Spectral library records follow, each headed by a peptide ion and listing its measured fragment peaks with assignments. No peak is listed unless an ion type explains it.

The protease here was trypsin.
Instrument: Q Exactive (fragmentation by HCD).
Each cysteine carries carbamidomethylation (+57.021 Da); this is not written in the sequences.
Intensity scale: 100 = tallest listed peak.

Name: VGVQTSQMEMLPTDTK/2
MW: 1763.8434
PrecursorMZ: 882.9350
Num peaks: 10
129.102 26 a2
157.097 20 b2
256.165 11 b3
561.289 100 y5
674.377 17 y6
805.421 13 y7
934.459 16 y8
1065.505 19 y9
1280.591 21 y11
1381.636 19 y12
Confidence: 0.90

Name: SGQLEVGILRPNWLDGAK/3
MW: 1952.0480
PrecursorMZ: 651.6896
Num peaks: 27
145.061 41 b2
147.113 42 y1
158.093 15 internal-GQ-CO
159.092 23 Imm-W
186.088 23 internal-GQ
201.124 32 y2-NH3
214.156 12 internal-QL-CO
215.140 21 internal-LE-CO
225.124 13 internal-LE-H2O
229.119 12 internal-EV
242.150 17 internal-QL
243.134 16 internal-LE
245.127 12 a3
273.120 79 b3
275.172 80 y3
286.142 13 internal-EVG
371.195 12 internal-QLE
386.205 13 b4
390.200 22 y4
503.286 13 y5
585.325 17 y10^2+
670.381 97 y12^2+
719.913 87 y13^2+
784.438 100 y14^2+
840.979 69 y15^2+
900.458 26 y8
1169.645 14 y10
Confidence: 0.99

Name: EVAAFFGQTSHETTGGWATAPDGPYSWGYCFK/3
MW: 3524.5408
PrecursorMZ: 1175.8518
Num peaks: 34
270.110 5 internal-PDG
282.146 17 b3-H2O
294.183 9 y2
300.157 16 b3
353.184 14 b4-H2O
371.193 14 b4
454.214 20 y3
490.268 6 a5
500.254 11 b5-H2O
518.264 9 b5
530.223 7 internal-PDGPY
617.275 14 y4
674.299 40 y5
738.818 25 y12^2+
739.318 31 y12^2+ M+1
774.337 12 y13^2+
860.377 28 y6
947.412 25 y7
981.447 5 b19-NH3^2+
1207.523 15 y9
1264.551 50 y10
1304.587 6 b12
1379.578 11 y11
1387.630 6 b13-H2O
1405.638 6 b13
1406.649 6 b13 M+1
1476.631 100 y12
1489.667 5 b14-NH3
1547.660 11 y13
1548.667 13 y13 M+1
1602.727 6 b16-H2O
1620.736 16 b16
1648.722 10 y14
1649.718 15 y14 M+1
Confidence: 0.99

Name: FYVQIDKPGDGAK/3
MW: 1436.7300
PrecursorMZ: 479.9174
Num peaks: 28
101.071 7 Imm-Q
120.081 84 Imm-F
129.103 29 y1-H2O
130.087 7 y1-NH3
136.076 100 Imm-Y
147.113 12 y1
201.124 4 y2-NH3
228.135 21 internal-VQ
235.145 41 internal-YV-CO
244.130 3 internal-DK
263.140 15 internal-YV
275.172 13 y3
283.145 46 a2
311.140 13 b2
391.200 5 internal-YVQ
447.220 4 y5
450.743 3 y9^2+
505.770 10 y10-H2O^2+
506.263 16 y10-NH3^2+
514.773 6 y10^2+
526.266 4 y6-H2O
544.274 29 y6
564.308 12 y11^2+
645.845 3 y12^2+
672.369 10 y7
787.397 13 y8
900.482 15 y9
1011.509 3 y10-NH3
Confidence: 0.99

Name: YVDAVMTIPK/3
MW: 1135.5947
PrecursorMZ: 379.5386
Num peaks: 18
84.081 15 Imm-K-NH3
86.096 33 Imm-L/I
104.053 44 Imm-M
129.102 16 y1-H2O
130.086 4 y1-NH3
136.076 60 Imm-Y
147.113 18 y1
159.076 6 internal-DA-CO
187.071 6 internal-DA
226.155 14 y2-H2O
235.144 25 a2
244.165 100 y2
263.139 15 b2
286.139 15 internal-VDA
421.207 5 a4
449.201 16 b4
458.295 12 y4
589.332 6 y5
Confidence: 0.99